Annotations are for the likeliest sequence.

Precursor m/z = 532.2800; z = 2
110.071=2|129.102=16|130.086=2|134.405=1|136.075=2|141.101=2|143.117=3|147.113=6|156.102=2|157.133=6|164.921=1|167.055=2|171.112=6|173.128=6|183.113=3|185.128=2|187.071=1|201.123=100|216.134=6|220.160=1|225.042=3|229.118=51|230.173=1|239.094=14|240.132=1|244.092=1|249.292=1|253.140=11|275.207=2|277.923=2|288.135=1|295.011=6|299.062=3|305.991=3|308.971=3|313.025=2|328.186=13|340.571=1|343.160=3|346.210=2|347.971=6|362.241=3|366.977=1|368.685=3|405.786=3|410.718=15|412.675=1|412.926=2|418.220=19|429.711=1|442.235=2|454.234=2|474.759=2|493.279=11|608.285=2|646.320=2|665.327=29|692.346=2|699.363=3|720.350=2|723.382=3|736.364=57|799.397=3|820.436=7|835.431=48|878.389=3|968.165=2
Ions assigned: 147.113 [y1 +K], 275.207 [y2 +K], 362.241 [y3 +S], 493.279 [y4 +M], 665.327 [y6 +GD], 736.364 [y7 +A], 368.685 [y7++], 835.431 [y8 +V], 418.220 [y8++], 474.759 [y9++ +I], 229.118 [b2 +DI], 328.186 [b3 +V], 129.102 [y1-H2O], 130.086 [y1-NH3], 201.123 [a2], 143.117 [internal VA-CO], 171.112 [internal VA], 216.134 [internal SK], 244.092 [internal AGD], 343.160 [internal VAGD]
Candidates, best first: {"DIVAGDMSKK": "fairly high"}
Molecular formula: C44H78N12O16S
Theoretical neutral mass: 1062.5379 Da
Explained intensity: 71%

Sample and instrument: The sample comes from Homo sapiens. Peptides were produced with trypsin as the protease. Fragmentation was done with HCD.